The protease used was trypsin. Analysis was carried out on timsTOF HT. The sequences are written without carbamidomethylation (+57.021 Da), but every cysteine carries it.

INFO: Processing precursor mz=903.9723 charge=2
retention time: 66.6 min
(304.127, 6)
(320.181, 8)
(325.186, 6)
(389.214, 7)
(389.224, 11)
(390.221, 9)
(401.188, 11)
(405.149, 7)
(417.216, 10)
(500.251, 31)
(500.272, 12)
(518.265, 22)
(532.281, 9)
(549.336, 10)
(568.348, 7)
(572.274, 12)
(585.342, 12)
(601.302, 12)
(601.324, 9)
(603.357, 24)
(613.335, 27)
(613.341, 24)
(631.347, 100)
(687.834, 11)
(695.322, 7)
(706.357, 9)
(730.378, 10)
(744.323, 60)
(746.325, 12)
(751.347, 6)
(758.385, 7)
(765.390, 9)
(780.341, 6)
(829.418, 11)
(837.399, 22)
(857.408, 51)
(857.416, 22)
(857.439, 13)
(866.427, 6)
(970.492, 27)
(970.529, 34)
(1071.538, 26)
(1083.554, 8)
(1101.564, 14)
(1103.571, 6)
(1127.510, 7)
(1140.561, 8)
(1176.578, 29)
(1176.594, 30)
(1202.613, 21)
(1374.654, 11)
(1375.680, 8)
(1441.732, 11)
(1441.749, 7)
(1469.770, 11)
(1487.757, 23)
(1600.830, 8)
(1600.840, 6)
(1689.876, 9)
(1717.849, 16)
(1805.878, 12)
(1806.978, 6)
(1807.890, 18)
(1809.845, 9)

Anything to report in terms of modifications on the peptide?
Modified: yes (oxidation on M2).

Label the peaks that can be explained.
| m/z | ion |
|---|---|
| 304.13 | b3 |
| 320.18 | y3 |
| 417.22 | b4 |
| 500.25 | b5-H2O |
| 518.27 | b5 |
| 572.27 | int(PEIMT) |
| 613.34 | b6-H2O |
| 631.35 | b6 |
| 706.36 | y7 |
| 837.40 | y8 |
| 857.44 | b8 |
| 970.53 | b9 |
| 1083.55 | b10-H2O |
| 1101.56 | b10 |
| 1176.58 | y11 |
| 1202.61 | b11 |
| 1374.65 | b13 |
| 1487.76 | b14 |
| 1600.83 | b15 |

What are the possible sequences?
VM(ox)GITIPEIMTGDILTS
Confidence: secure
Could also be: none

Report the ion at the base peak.
m/z 631.347 is b6: the first 6 residues (VMGITI), charge 1+.

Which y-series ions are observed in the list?
y3, y7, y8 and y11.

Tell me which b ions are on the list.
b3, b4, b5, b6, b8, b9, b10, b11, b13, b14 and b15.